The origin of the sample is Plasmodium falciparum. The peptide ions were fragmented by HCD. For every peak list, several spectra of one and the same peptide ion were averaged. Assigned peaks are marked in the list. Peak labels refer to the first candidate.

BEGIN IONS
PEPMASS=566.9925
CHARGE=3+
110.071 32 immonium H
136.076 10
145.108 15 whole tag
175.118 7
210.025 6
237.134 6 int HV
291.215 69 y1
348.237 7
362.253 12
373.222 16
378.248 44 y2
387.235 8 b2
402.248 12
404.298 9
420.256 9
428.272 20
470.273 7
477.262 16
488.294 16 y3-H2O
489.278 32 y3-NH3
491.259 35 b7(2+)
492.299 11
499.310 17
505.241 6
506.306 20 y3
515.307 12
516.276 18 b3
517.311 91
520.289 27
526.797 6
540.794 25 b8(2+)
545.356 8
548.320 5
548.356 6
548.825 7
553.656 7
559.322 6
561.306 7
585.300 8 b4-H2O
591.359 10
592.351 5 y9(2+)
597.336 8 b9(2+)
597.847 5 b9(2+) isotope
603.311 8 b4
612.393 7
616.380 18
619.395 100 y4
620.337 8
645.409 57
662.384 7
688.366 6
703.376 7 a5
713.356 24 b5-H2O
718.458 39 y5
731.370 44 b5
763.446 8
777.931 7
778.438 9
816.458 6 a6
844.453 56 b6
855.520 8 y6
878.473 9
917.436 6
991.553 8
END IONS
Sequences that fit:
* (+144.10)-ELESQLHVLQSK(+144.10) (prob. 0.99)
Elemental formula: C69[13C]6H127N19[15N]2O23
Bond coverage: 10 of 11
Residues the ladder does not order: E1-L2